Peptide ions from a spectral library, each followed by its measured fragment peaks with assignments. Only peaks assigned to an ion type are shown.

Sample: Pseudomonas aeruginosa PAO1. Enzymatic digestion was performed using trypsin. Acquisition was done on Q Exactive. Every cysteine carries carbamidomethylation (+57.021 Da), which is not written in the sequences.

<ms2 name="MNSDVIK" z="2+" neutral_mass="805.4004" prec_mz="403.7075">
<msms>
<ion mz="104.053" intensity="100.0" label="imm. M"/>
<ion mz="86.097" intensity="42.8" label="imm. L/I"/>
<ion mz="147.113" intensity="36.0" label="y1"/>
<ion mz="129.102" intensity="29.2" label="y1-H2O"/>
<ion mz="72.081" intensity="28.3" label="imm. V"/>
<ion mz="84.081" intensity="26.7" label="imm. K-NH3"/>
<ion mz="130.087" intensity="14.8" label="y1-NH3"/>
<ion mz="87.056" intensity="14.3" label="imm. N"/>
<ion mz="260.197" intensity="12.9" label="y2"/>
<ion mz="88.040" intensity="12.8" label="imm. D"/>
<ion mz="675.361" intensity="12.5" label="y6"/>
<ion mz="246.091" intensity="11.9" label="b2"/>
<ion mz="60.045" intensity="11.6" label="imm. S"/>
<ion mz="416.178" intensity="8.7" label="int. NSDV"/>
<ion mz="302.135" intensity="8.4" label="int. SDV"/>
<ion mz="229.064" intensity="6.8" label="b2-NH3"/>
</msms>
</ms2>
Confidence: highly likely, 95%